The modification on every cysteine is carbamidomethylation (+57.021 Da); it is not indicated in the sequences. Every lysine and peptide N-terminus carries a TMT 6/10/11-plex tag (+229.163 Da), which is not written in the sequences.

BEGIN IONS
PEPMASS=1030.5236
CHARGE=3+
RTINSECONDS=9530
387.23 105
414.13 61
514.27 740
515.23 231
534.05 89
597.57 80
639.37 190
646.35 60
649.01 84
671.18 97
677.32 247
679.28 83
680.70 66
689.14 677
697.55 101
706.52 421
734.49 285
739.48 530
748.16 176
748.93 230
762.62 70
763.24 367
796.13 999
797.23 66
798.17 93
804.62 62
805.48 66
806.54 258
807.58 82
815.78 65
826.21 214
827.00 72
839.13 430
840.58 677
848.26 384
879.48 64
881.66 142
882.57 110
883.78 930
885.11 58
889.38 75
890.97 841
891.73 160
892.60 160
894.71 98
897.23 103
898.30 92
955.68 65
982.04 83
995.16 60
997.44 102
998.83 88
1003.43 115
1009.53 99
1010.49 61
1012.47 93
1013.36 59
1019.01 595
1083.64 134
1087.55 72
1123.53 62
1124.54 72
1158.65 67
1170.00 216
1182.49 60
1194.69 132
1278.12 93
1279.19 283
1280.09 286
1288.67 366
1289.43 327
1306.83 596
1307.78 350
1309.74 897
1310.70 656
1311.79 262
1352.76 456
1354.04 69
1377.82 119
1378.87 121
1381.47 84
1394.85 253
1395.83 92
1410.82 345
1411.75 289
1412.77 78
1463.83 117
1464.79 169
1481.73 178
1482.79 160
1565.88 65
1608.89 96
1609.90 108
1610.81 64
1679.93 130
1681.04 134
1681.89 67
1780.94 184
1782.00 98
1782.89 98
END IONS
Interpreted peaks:
m/z 514.27: y4
m/z 515.23: y4 M+1
m/z 677.32: y5
m/z 679.28: b5
m/z 734.49: y6
m/z 739.48: b13-H2O(2+)
m/z 796.13: b14-H2O(2+)
m/z 798.17: y14(2+)
m/z 840.58: b15(2+)
m/z 848.26: y15(2+)
m/z 881.66: y7
m/z 890.97: b16(2+)
m/z 995.16: b18-H2O(2+)
m/z 1083.64: y9
m/z 1123.53: b9
m/z 1194.69: b10
m/z 1280.09: y23(2+) or b23-H2O(2+)
m/z 1288.67: b23(2+)
m/z 1309.74: y11
m/z 1310.70: y11 M+1
m/z 1394.85: b12
m/z 1395.83: b12 M+1
m/z 1410.82: y12
m/z 1411.75: y12 M+1
m/z 1464.79: y13-NH3
m/z 1481.73: y13
m/z 1482.79: y13 M+1
m/z 1608.89: b14
m/z 1609.90: b14 M+1
m/z 1679.93: b15
m/z 1681.04: b15 M+1
m/z 1780.94: b16
m/z 1782.00: b16 M+1
Possible peptides:
- GGGMM[Oxidation]FPSLATVTLATPETTFGYPEIR [uncertain]
- GGGM[Oxidation]MFPSLATVTLATPETTFGYPEIR [uncertain]
The site of the modification is ambiguous.
Neutral mass: 3088.549 Da

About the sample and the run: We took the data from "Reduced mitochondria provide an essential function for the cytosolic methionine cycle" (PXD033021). Source organism: Paratrimastix pyriformis. Conditions of this sample: material: cells; tmt channels: differential centrifugation subcellular fractions (LOPIT). Proteins were digested with trypsin. Spectra were acquired by CID fragmentation; the instrument was Orbitrap Fusion. Fragments were measured at unit resolution, so match them within 0.5 m/z.